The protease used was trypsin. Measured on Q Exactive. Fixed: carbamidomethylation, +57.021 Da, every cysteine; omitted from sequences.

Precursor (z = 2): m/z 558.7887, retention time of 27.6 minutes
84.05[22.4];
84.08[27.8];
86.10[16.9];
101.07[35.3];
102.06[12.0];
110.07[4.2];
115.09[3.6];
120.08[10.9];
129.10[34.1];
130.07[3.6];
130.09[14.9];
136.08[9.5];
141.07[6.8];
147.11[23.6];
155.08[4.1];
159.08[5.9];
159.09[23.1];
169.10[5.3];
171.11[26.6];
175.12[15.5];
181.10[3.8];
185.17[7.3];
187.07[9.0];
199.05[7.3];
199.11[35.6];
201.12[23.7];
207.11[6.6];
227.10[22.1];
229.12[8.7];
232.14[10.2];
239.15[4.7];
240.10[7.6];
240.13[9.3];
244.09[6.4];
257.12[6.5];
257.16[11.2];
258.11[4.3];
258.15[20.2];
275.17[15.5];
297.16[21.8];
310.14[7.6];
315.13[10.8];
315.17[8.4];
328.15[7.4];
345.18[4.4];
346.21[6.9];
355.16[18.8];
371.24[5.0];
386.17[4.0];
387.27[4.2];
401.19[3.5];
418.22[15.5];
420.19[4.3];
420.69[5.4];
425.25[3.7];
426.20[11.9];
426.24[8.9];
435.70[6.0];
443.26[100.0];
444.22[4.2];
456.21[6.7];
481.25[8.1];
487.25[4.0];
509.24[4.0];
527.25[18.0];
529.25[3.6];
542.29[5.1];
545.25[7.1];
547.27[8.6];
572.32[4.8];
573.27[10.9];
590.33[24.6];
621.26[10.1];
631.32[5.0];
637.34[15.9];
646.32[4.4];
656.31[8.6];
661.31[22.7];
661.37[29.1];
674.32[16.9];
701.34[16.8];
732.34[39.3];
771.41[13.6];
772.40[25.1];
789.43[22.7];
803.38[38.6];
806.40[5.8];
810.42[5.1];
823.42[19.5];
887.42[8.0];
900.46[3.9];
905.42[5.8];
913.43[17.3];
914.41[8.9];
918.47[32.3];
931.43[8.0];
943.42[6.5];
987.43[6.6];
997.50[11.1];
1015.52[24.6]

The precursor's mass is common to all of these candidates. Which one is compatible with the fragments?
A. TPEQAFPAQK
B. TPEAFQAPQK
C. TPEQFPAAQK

A, TPEQAFPAQK. In terms of matched b and y ions, the counts are 14 for A, 9 for B and 10 for C.

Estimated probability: 0.99
Peak labels:
m/z 443.26: y4
m/z 199.11: b2
m/z 101.07: immonium Q
m/z 129.10: y1-18
m/z 918.47: y8
m/z 661.37: y6
m/z 84.08: immonium K-17
m/z 171.11: a2
m/z 772.40: y7-17
m/z 590.33: y5
m/z 1015.52: y9
m/z 147.11: y1
m/z 789.43: y7
m/z 84.05: immonium E-18
m/z 297.16: int PAQ
m/z 258.15: y2-17
m/z 355.16: int PEQ
m/z 527.25: b5
m/z 674.32: b6
m/z 275.17: y2
m/z 130.09: y1-17
m/z 102.06: immonium E
m/z 426.20: int PEQA
m/z 257.16: y2-18
m/z 997.50: y9-18
m/z 573.27: int PEQAF
m/z 120.08: immonium F
m/z 426.24: y4-17
m/z 656.31: b6-18
m/z 310.14: b3-18
m/z 328.15: b3
m/z 346.21: y3
m/z 456.21: b4
m/z 646.32: a6
m/z 444.22: int QAFP
m/z 509.24: b5-18
m/z 900.46: y8-18
m/z 181.10: b2-18
m/z 425.25: y4-18